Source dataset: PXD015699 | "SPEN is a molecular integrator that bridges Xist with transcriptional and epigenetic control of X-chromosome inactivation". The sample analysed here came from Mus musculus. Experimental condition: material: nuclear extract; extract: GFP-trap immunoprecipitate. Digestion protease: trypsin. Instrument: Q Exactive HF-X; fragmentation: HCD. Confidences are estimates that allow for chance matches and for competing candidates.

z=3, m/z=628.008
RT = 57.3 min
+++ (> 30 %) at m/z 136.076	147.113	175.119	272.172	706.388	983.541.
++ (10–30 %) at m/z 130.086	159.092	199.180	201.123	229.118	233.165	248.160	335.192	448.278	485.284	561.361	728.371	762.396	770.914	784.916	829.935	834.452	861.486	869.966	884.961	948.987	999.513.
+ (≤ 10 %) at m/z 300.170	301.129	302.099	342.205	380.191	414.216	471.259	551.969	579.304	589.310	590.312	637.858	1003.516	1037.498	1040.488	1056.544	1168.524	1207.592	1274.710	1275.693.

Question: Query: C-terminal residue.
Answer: K, lysine.

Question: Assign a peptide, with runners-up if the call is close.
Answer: LDIEHGEKVNWLLSTK, 99%

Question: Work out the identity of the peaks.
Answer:
- y(1)-NH3, 130.086
- y(1), 147.113
- a(2), 201.123
- b(2), 229.118
- y(2), 248.160
- y(3), 335.192
- b(3), 342.205
- internal IEH, 380.191
- internal NWL, 414.216
- y(4), 448.278
- internal EKVN, 471.259
- y(14)^3, 551.969
- y(5), 561.361
- y(15)^3, 590.312
- y(11)^2, 637.858
- y(12)^2, 706.388
- y(13)-NH3^2, 762.396
- y(13)^2, 770.914
- y(7), 861.486
- y(15)^2, 884.961
- b(9)-H2O, 1003.516
- y(11), 1274.710